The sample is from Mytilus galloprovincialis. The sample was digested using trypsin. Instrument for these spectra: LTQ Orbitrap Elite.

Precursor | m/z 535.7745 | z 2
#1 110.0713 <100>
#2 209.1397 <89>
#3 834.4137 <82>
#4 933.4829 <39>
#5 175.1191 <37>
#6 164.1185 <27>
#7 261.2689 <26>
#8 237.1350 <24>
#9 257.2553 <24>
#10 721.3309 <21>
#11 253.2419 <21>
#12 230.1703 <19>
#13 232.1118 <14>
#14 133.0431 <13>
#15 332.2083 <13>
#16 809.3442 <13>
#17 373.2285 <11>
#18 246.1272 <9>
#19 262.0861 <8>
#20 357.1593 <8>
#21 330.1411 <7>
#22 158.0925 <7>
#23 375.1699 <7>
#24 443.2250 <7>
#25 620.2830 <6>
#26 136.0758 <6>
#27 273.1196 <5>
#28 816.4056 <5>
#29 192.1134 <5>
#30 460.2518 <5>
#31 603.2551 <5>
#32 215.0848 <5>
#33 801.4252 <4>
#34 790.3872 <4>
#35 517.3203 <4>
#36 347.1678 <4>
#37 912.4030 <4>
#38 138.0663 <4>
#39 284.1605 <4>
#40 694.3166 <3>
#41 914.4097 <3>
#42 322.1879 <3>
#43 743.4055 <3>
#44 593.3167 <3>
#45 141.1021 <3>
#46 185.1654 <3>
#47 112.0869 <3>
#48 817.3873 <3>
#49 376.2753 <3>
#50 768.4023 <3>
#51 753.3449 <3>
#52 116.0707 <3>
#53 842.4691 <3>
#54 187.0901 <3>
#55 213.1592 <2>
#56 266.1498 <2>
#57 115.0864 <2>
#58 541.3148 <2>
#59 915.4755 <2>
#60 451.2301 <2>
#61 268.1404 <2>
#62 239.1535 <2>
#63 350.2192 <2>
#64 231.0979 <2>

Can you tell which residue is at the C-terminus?
Arginine, symbol R.

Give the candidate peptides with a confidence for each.
HVLTC[+57.0215]LGDR
P(correct): 99%

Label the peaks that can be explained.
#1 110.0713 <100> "immonium H"
#2 209.1397 <89> "a_2"
#3 834.4137 <82> "y_7"
#4 933.4829 <39> "y_8"
#5 175.1191 <37> "y_1"
#6 164.1185 <27> "?"
#7 261.2689 <26> "?"
#8 237.1350 <24> "b_2"
#9 257.2553 <24> "?"
#10 721.3309 <21> "y_6"
#11 253.2419 <21> "?"
#12 230.1703 <19> "?"
#13 232.1118 <14> "?"
#14 133.0431 <13> "immonium C(cam)"
#15 332.2083 <13> "b_3-H2O"
#16 809.3442 <13> "?"
#17 373.2285 <11> "?"
#18 246.1272 <9> "?"
#19 262.0861 <8> "TC[+57.0215] internal"
#20 357.1593 <8> "LTC[+57.0215]-H2O internal"
#21 330.1411 <7> "y_3-NH3"
#22 158.0925 <7> "y_1-NH3"
#23 375.1699 <7> "LTC[+57.0215] internal"
#24 443.2250 <7> "y_4-NH3"
#25 620.2830 <6> "y_5"
#26 136.0758 <6> "?"
#27 273.1196 <5> "y_2-NH3"
#28 816.4056 <5> "y_7-H2O"
#29 192.1134 <5> "?"
#30 460.2518 <5> "y_4"
#31 603.2551 <5> "y_5-NH3"
#32 215.0848 <5> "?"
#33 801.4252 <4> "?"
#34 790.3872 <4> "?"
#35 517.3203 <4> "?"
#36 347.1678 <4> "y_3"
#37 912.4030 <4> "?"
#38 138.0663 <4> "?"
#39 284.1605 <4> "?"
#40 694.3166 <3> "?"
#41 914.4097 <3> "?"
#42 322.1879 <3> "?"
#43 743.4055 <3> "?"
#44 593.3167 <3> "?"
#45 141.1021 <3> "?"
#46 185.1654 <3> "VL-CO internal"
#47 112.0869 <3> "immonium R-NH3"
#48 817.3873 <3> "y_7-NH3"
#49 376.2753 <3> "?"
#50 768.4023 <3> "?"
#51 753.3449 <3> "?"
#52 116.0707 <3> "?"
#53 842.4691 <3> "?"
#54 187.0901 <3> "?"
#55 213.1592 <2> "VL internal"
#56 266.1498 <2> "?"
#57 115.0864 <2> "?"
#58 541.3148 <2> "?"
#59 915.4755 <2> "y_8-H2O"
#60 451.2301 <2> "?"
#61 268.1404 <2> "?"
#62 239.1535 <2> "?"
#63 350.2192 <2> "b_3"
#64 231.0979 <2> "?"

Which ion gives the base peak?
You are looking at immonium H at m/z 110.0713, which corresponds to the immonium ion of histidine.

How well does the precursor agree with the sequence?
Computed m/z 535.7742, giving +0.5 ppm error.